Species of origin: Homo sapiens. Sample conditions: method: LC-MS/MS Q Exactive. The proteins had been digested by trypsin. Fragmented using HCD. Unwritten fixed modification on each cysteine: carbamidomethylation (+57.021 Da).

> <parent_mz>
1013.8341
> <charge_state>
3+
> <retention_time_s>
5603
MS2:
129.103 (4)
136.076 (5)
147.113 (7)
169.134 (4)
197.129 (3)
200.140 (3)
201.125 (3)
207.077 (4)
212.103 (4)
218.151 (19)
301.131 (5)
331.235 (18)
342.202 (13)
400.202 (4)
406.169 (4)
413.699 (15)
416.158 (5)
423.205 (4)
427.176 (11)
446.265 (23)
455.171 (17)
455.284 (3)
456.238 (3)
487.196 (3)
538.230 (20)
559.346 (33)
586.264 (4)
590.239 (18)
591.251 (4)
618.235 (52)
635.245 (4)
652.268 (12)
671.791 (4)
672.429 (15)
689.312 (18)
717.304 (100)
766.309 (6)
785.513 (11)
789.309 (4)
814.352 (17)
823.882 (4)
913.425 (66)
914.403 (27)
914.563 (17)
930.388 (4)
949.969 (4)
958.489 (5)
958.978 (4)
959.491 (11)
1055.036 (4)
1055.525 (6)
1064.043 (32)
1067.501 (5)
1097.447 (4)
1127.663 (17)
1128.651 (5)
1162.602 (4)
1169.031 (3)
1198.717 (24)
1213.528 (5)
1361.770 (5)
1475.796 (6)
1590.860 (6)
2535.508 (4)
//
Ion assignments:
717.30: b6+
913.43: b8+
618.24: b5+
559.35: y5+
1064.04: y20++
1198.72: y11+
446.27: y4+
218.15: y2+
590.24: a5+
331.24: y3+
689.31: a6+
914.56: y8+
814.35: b7+
455.17: b4+
1127.66: y10+
672.43: y6+
342.20: int. VEL
427.18: a4+
785.51: y7+
147.11: y1+
1055.53: y20-NH3++
1475.80: y13+
301.13: int. HY
416.16: int. DHY
1361.77: y12+
958.49: y17++
136.08: immonium Y
1067.50: b10+
400.20: int. HYV
129.10: y1-H2O+
949.97: y17-NH3++
212.10: int. PN
169.13: int. VP-CO
1055.04: y20-H2O++
200.14: y2-H2O+
487.20: int. ADHY
201.13: y2-NH3+
455.28: int. VELI
197.13: int. VP
Matches: {"MADHYVPVPGGPNNN[Deamidated]NYANVELILDIAK": 0.55, "MADHYVPVPGGPN[Deamidated]NNNYANVELILDIAK": 0.20, "MADHYVPVPGGPNN[Deamidated]NNYANVELILDIAK": 0.15, "MADHYVPVPGGPNNNN[Deamidated]YANVELILDIAK": 0.10}
Protein: Acetyl-CoA carboxylase 1 (ACACA, Q13085)
Position in protein: 171-198